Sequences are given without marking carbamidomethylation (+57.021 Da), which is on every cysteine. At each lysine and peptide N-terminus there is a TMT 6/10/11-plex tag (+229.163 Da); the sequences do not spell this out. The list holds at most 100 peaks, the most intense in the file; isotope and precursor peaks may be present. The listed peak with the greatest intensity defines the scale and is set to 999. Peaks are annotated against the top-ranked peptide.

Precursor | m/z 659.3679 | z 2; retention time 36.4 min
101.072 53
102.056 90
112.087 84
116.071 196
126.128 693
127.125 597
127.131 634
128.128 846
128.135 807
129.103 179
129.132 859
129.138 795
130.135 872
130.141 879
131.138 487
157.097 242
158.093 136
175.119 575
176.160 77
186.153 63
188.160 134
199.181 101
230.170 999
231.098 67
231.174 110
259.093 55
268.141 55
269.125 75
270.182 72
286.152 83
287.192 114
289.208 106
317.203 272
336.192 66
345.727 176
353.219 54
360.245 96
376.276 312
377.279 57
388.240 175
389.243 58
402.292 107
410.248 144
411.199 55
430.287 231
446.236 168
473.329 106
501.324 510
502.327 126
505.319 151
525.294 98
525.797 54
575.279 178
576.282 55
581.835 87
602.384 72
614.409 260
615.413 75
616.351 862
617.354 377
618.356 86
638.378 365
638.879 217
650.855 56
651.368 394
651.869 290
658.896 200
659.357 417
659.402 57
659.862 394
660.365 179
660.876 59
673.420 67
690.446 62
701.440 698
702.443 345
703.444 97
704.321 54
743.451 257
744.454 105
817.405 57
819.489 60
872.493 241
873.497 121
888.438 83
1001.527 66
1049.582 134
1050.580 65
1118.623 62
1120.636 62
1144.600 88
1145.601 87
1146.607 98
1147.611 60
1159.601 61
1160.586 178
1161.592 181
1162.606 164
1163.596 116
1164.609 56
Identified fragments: tag ion = 230.170, reporter = 130.141, reporter = 130.135, reporter = 129.132, reporter = 128.128, reporter = 128.135, reporter = 129.138, reporter = 126.128, reporter = 127.131, reporter = 127.125, y1 = 175.119, b3 = 501.324, reporter = 131.138, b1 = 317.203, b4 = 614.409, b5 = 743.451, b6 = 872.493, b2 = 430.287, y4 = 575.279, y3 = 446.236, y1-NH3 = 158.093, b3 M+1 = 502.327, b6 M+1 = 873.497, tag ion M+1 = 231.174, a2 = 402.292, a1 = 289.208, a3 = 473.329, b5 M+1 = 744.454, immonium E = 102.056, immonium R-NH3 = 112.087, y2-NH3 = 286.152, y7 = 888.438, b4 M+1 = 615.413, y8 = 1001.527, y6 = 817.405, p-NH3²⁺ = 650.855, y4 M+1 = 576.282, y5 = 704.321, immonium Q = 101.072
Call: SLALEEE(me)QR (confidence 0.90)
Modifications: methylation on E7 | Elemental formula: C53[13C]4H97N14[15N]O20 | Monoisotopic mass: 1316.7139 Da | Explained intensity: 57% | Protein: Protein-cysteine N-palmitoyltransferase HHAT-like protein (Hhatl, Q9D1G3) | Residues: 488-496 | Observed mass: 1316.721 Da | Order not fixed by the main ion series: E7-Q8

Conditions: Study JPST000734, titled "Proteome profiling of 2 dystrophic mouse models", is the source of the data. Derived from Mus musculus. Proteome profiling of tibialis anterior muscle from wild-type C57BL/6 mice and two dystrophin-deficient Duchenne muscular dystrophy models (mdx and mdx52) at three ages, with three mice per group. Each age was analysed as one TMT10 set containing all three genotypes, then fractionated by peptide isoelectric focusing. The sample: strain: C57BL/6 background; material: tibialis anterior muscle; health: mixed: healthy and Duchenne muscular dystrophy models; time: 16 weeks of age; multiplexed genotypes: wild type, mdx, mdx52 (3 mice each); fraction: IEF fraction 50. Digestion: trypsin. Spectra were recorded on Q Exactive using HCD fragmentation.